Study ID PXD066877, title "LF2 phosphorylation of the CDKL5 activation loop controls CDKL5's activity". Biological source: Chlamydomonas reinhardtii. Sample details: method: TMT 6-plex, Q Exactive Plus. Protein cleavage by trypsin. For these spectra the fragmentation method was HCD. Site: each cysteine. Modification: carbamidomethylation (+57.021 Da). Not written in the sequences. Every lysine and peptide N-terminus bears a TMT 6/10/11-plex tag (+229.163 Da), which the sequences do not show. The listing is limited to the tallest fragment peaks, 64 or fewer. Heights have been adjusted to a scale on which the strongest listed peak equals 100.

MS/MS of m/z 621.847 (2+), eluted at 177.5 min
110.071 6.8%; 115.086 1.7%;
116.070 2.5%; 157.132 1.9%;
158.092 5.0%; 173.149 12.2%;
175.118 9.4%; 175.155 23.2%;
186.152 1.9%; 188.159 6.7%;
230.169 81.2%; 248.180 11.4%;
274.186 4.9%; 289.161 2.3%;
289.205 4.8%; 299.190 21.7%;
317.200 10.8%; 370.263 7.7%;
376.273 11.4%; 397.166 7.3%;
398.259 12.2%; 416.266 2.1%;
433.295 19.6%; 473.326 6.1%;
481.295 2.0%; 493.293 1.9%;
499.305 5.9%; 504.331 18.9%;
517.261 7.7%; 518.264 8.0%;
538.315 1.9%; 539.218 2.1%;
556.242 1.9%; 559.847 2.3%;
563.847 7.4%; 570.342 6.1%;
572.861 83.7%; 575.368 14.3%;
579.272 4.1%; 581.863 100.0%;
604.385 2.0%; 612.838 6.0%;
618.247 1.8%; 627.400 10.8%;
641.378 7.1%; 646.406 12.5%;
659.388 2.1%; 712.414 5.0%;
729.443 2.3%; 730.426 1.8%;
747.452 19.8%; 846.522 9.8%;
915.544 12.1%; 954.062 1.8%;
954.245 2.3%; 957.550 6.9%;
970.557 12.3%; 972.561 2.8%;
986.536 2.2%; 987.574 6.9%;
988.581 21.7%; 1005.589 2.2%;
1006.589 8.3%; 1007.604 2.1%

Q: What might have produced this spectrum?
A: S(+79.97)VTAAAGK
Match confidence: 99%
Close rivals: none

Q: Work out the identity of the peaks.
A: 230.169 [whole tag]; 376.273 [y1]; 397.166 [b1]; 398.259 [b2-98]; 416.266 [y2-17]; 433.295 [y2]; 499.305 [b3-98]; 504.331 [y3]; 570.342 [b4-98]; 572.861 [precursor-98^2]; 575.368 [y4]; 579.272 [b3-18]; 612.838 [precursor-18^2]; 641.378 [b5-98]; 646.406 [y5]; 712.414 [b6-98]; 729.443 [y6-18]; 730.426 [y6-17]; 747.452 [y6]; 846.522 [y7]

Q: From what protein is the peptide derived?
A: Uncharacterized protein (CHLRE_14g632350v5, A0A2K3CYS9), residues 289 to 296.

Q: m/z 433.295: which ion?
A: mz=433.295; ion=y2; description=the last 2 residues (GK), charge 1+

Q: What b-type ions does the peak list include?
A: b1.